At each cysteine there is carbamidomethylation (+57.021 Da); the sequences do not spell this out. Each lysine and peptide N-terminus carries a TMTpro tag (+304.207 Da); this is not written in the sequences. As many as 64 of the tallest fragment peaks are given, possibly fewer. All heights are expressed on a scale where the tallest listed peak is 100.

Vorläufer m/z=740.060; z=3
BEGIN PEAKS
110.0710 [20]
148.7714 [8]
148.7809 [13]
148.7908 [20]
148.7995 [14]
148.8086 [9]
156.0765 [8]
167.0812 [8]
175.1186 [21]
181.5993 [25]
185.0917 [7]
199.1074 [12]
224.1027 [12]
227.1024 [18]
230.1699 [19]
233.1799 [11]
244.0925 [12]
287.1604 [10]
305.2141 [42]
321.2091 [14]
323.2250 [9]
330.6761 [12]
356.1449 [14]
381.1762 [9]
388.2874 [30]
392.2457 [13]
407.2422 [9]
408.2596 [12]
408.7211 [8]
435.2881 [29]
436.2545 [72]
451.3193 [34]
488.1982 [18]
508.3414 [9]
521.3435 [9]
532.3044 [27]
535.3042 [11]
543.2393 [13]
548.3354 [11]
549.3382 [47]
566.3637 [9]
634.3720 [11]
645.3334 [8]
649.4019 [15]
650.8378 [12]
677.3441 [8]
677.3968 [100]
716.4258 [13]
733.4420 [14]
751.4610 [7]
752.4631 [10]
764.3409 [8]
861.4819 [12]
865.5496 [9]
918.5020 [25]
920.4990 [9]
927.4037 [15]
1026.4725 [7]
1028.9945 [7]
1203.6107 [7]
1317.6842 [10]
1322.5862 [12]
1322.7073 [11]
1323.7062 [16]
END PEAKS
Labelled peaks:
y_4+: 488.1982
y_5+: 920.4990
y_8+: 1203.6107
y_9++: 650.8378
b_1+: 436.2545
b_2+: 549.3382
b_3+: 677.3968
b_5+: 861.4819
b_6+: 918.5020
y_2-H2O+: 244.0925
a_1+: 408.2596
a_2+: 521.3435
a_3+: 649.4019
int(PEE): 356.1449
int(PPAD): 381.1762
int(PADK): 716.4258
cleaved tag: 305.2141
Possible identities:
#1 MLQPSGPPADKPEEN, 0.99
Elemental formula: C84[13C]14H158N20[15N]4O31S; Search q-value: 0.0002; Protein's organism: Mus musculus; Measured neutral mass: 2217.158 Da; Order not shown by the fragments: P4-S5, P8-D10, P12-N15

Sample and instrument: The material is from Mus musculus. A TMTpro 16-plex reference sample built from liver proteomes of eight genetically divergent mouse strains serves as a standard to measure reporter-ion interference, using peptides carrying strain-specific missense variants. The same mixed standard was injected in triplicate with three acquisition methods (high-resolution MS2, SPS-MS3, real-time-search MS3), each with and without FAIMS ion mobility. Mouse liver proteins digested with trypsin, peptides labelled with TMTpro 16-plex, pooled 1:1 across channels, C18 SPE; Orbitrap Eclipse LC-MS with hrMS2, SPS-MS3 or RTS-MS3 acquisition, with or without FAIMS. Conditions of this sample: material: liver; mixed channels: liver from 8 mouse strains (129S1/SvImJ, A/J, C57BL/6J, CAST/EiJ, NOD/ShiLtJ, NZO/HlLtJ, PWK/PhJ, WSB/EiJ). The digesting enzyme was trypsin. The instrument in this experiment was Orbitrap Eclipse; ions were fragmented by HCD.